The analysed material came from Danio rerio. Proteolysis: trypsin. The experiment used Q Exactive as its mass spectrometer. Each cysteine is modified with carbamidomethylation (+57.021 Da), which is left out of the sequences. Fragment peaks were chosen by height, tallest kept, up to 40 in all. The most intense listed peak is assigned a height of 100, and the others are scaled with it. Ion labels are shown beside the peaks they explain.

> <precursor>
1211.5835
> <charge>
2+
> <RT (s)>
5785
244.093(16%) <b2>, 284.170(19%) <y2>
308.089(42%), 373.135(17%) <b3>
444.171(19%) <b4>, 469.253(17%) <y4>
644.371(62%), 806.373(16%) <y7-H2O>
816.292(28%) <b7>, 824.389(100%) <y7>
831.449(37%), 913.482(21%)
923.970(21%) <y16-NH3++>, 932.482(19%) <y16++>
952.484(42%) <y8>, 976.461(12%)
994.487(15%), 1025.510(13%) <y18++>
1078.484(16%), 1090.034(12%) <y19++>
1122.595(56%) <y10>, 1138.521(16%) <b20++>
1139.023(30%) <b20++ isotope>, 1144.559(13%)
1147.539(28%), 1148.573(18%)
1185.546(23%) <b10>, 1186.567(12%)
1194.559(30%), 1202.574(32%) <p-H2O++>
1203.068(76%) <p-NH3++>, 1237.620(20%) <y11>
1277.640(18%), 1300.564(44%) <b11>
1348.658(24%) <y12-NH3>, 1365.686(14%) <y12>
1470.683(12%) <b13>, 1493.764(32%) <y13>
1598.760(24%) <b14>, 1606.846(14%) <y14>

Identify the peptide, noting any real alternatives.
NEEADQEIKQDGIKPEENAHK
Confidence in the match: firm

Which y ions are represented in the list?
y2, y4, y7, y8, y10, y11, y12, y13, y14, y16, y18 and y19.

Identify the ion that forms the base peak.
mz=824.389; ion=y7; description=the last 7 residues (PEENAHK), charge 1+